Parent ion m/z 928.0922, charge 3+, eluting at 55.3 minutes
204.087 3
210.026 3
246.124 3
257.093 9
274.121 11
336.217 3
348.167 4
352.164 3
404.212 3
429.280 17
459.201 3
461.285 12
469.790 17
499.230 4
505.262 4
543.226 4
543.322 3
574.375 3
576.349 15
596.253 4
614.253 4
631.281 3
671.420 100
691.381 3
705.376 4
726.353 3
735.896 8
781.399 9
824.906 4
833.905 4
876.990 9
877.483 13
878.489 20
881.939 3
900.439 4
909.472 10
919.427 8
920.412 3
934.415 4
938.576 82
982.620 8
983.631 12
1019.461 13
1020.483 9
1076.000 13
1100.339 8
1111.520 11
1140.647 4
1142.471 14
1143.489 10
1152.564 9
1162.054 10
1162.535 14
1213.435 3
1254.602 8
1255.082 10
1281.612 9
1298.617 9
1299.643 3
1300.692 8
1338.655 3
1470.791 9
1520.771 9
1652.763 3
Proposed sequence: WSGQTAIC[Carbamidomethyl]DNGAGYC[Carbamidomethyl]SN[Deamidated]PGIPIGTRK picked at isotope +1
Chance of being right: 85%
Other possibilities: none close
Formula: C117H181N35O40S2
Calculated monoisotopic mass: 2780.2646 Da
Backbone bonds with an ion: 14 of 25
Taxon: Homo sapiens
Observed mass: 2781.255 Da (M+1 peak)
Order taken from the database: W1-S2, G3-Q4, C8-D9, G11-A12, G13-Y14, S16-N17, P18-I20, G23-K26
Fragment matches: {"246.124": "a2", "274.121": "b2", "336.217": "y6(2+)", "459.201": "b4", "461.285": "y4", "469.790": "y9(2+)", "543.226": "b5-NH3", "574.375": "y5", "614.253": "b6-NH3", "631.281": "b6", "671.420": "y6", "726.353": "b7-H2O", "824.906": "y16(2+)", "881.939": "y17(2+)", "938.576": "y9", "1019.461": "y19(2+)", "1076.000": "y20(2+)", "1111.520": "y21(2+)", "1140.647": "y11", "1162.054": "y22(2+)", "1254.602": "y24(2+)", "1300.692": "y12", "1520.771": "y14"}

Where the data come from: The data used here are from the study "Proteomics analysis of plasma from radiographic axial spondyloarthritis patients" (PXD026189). Origin (species): Homo sapiens. The sample: material: depleted plasma; treatment: adalimumab; clinical group: axial spondyloarthritis, non-responder. The digest was prepared with trypsin. Instrument | Q Exactive HF.